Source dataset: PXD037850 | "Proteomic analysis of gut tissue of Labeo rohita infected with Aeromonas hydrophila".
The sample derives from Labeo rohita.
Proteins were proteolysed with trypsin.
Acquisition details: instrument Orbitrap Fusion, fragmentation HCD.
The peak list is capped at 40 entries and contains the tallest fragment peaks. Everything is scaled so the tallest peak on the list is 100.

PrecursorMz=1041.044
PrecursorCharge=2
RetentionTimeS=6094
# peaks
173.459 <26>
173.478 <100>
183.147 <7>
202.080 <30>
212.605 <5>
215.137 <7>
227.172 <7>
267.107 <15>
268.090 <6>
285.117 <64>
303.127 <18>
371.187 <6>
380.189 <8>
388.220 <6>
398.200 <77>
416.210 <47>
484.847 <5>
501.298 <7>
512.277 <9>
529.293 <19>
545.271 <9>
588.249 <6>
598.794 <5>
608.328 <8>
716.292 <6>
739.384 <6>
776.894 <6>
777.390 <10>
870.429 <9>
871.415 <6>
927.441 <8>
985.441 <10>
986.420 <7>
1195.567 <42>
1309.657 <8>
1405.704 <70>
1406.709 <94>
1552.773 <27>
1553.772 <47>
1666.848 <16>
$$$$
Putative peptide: NSTIIFPLPIDMMQSFVK
Confidence: secure, 99%
Modified residues: none | Molecular formula: C96H153N21O26S2 | Theoretical neutral mass: 2080.0737 Da | Matched intensity: 69% | Order taken from the database: N1-S2, P7-L8, P9-I10, D11-M12, Q14-K18
Fragment assignments:
202.080 b2+
215.137 internal TI
227.172 internal II
285.117 b3-H2O+
303.127 b3+
398.200 b4-H2O+
416.210 b4+
501.298 a5+
529.293 b5+
588.249 internal PIDMM
608.328 y5+
739.384 y6+
776.894 y13++
777.390 y13++ isotope
985.441 y8+
1195.567 y10+
1405.704 y12+
1406.709 y12+ isotope
1552.773 y13+
1553.772 y13+ isotope